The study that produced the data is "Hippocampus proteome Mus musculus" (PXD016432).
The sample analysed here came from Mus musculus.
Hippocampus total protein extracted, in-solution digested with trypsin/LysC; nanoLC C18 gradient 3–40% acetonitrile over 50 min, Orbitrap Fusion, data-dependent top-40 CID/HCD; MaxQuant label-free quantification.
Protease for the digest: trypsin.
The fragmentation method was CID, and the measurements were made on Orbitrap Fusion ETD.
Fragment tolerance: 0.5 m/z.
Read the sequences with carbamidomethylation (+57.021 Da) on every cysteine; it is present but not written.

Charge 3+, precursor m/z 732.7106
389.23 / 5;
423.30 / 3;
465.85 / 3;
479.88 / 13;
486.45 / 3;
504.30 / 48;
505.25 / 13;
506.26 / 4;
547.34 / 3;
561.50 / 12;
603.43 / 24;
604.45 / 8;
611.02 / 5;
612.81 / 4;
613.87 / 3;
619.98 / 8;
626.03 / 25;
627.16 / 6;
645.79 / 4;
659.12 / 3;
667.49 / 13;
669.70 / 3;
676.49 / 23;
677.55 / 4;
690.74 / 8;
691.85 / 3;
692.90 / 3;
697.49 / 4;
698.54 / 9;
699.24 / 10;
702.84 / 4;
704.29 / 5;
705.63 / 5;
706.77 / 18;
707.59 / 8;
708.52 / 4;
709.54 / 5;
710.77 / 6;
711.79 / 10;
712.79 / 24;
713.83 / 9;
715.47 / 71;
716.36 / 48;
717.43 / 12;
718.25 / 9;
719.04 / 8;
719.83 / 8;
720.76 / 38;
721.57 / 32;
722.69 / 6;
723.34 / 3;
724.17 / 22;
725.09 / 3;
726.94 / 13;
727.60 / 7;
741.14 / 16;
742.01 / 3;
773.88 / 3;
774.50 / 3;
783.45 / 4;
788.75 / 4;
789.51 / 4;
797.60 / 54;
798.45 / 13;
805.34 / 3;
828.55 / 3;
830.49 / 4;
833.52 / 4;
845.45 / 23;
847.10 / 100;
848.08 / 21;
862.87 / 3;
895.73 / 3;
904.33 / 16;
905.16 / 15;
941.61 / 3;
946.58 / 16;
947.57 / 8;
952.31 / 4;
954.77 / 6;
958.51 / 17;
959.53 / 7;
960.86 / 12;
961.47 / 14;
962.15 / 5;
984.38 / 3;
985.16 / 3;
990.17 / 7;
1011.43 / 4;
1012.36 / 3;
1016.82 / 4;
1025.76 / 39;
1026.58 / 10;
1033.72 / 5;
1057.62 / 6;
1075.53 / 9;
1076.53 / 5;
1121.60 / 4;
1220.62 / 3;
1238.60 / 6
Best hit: (carb)-HHITIAEIYETELVDIEK
P(correct): 50%
Observed mass: 2195.110 Da
Annotation: 389.23: y3 +IEK, 504.30: y4 +D, 603.43: y5 +V, 946.58: y8 +TEL, 1075.53: y9 +E, 1238.60: y10 +Y, 619.98: y10(2+), 958.51: b8, 479.88: b8(2+), 1121.60: b9 +Y, 561.50: b9(2+), 626.03: b10(2+) +E, 797.60: b13(2+) +TEL, 847.10: b14(2+) +V, 904.33: b15(2+) +D, 961.47: b16(2+) +I, 1025.76: b17(2+) +E, 667.49: b11-H2O(2+) or y11-H2O(2+), 676.49: y11(2+) or b11(2+), 741.14: y12(2+) or b12(2+), 845.45: y7 or b7, 726.94: parent-H2O(3+), 505.25: y4+i, 604.45: y5+i, 947.57: y8+i, 959.53: b8+i, 1076.53: y9+i